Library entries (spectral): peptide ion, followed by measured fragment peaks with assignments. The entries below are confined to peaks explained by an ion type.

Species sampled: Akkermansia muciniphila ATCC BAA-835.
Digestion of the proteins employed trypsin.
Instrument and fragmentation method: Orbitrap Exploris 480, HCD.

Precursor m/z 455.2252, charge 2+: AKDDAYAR
136.076;1.7 = Imm-Y
175.119;4.0 = y1+
183.113;3.7 = b2-NH3+
200.139;10.2 = b2+
246.156;2.1 = y2+
297.156;2.0 = b3-H2O+
302.099;4.2 = int. DDA
315.166;2.8 = b3+
392.193;2.6 = y3-NH3+
409.219;4.4 = y3+
411.192;5.2 = y7-NH3++
419.706;20.8 = y7++
430.194;1.9 = b4+
480.255;22.2 = y4+
595.283;28.4 = y5+
710.309;100.0 = y6+
838.399;2.5 = y7+
Confidence: near certain, 99%

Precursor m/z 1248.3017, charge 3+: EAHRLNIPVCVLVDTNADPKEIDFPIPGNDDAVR
175.119;6.6 = y1+
226.155;6.1 = int. PK
345.225;10.5 = y3+
355.197;5.4 = int. PKE
460.252;9.6 = y4+
468.283;4.2 = int. PKEI
494.248;3.2 = b4+
567.296;4.7 = b10++
583.308;11.6 = int. PKEID
616.832;6.6 = b11++
673.378;4.2 = b12++
730.376;12.6 = int. PKEIDF
834.459;14.2 = b7+
843.396;49.7 = y8+
883.455;4.4 = y16-NH3++
891.957;75.9 = y16++
892.456;100.0 = y16++ M+1
923.480;3.5 = b17++
980.995;6.0 = b18++
981.503;10.2 = b18++ M+1
1053.532;36.1 = y10+
1092.536;5.6 = y20++
1093.038;9.2 = y20++ M+1
1149.588;4.3 = b21-NH3++
1158.097;3.3 = b21++
1158.596;7.0 = b21++ M+1
1200.598;29.7 = y11+
1205.621;3.3 = b22-H2O++
1214.643;3.6 = b22++
1215.139;6.3 = b22++ M+1
1242.627;19.7 = precursor-NH3+++
1263.623;4.4 = b23-NH3++
1272.154;10.0 = b23++
1272.656;23.0 = b23++ M+1
1315.630;12.0 = y12+
1337.184;3.9 = b24-NH3++
1428.710;7.3 = y13+
1450.769;4.0 = b26++
1557.762;3.8 = y14+
1559.829;8.2 = b14+
1782.921;4.3 = y16+
1961.002;15.8 = b18+
1962.008;22.6 = b18+ M+1
Confidence: near certain, 99%